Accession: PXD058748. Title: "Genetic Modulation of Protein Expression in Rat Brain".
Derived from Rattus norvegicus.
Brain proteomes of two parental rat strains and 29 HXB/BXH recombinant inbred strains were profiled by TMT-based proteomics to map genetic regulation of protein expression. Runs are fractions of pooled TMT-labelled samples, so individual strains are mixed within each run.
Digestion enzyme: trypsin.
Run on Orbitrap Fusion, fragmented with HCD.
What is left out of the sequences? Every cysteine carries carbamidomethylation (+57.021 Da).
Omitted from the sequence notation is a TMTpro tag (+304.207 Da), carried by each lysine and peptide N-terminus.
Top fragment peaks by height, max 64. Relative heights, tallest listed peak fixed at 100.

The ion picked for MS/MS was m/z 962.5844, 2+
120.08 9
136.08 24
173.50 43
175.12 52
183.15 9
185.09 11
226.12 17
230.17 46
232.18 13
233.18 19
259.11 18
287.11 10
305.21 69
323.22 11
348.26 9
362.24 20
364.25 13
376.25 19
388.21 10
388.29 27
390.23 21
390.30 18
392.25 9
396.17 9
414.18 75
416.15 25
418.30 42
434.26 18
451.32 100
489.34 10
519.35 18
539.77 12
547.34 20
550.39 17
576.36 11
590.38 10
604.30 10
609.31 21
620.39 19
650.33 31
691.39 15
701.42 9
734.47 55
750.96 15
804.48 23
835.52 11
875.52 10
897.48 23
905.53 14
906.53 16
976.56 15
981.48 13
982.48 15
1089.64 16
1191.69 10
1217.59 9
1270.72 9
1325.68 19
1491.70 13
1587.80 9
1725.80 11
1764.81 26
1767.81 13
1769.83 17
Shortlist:
#1 LESGLTALTPSVK - very strong
Mods: only the fixed ones
Chemical formula: C74[13C]14H152N16[15N]4O26
Monoisotopic mass: 1923.1538 Da
Precursor mass error: +0.2 ppm
Explained intensity: 35%
Cleavages seen: 10 of 12
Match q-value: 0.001
Neutral mass: 1923.154 Da
Residues the ladder does not order: S3-G4, P10-S11
Ion assignments: whole tag at 305.21, a(1) at 390.30, b(1) at 418.30, y(1) at 451.32, a(2) at 519.35, b(2) at 547.34, y(2) at 550.39, y(3)-NH3 at 620.39, b(4) at 691.39, y(4) at 734.47, b(5) at 804.48, y(5) at 835.52, b(6) at 905.53, b(6) M+1 at 906.53, b(7) at 976.56, b(8) at 1089.64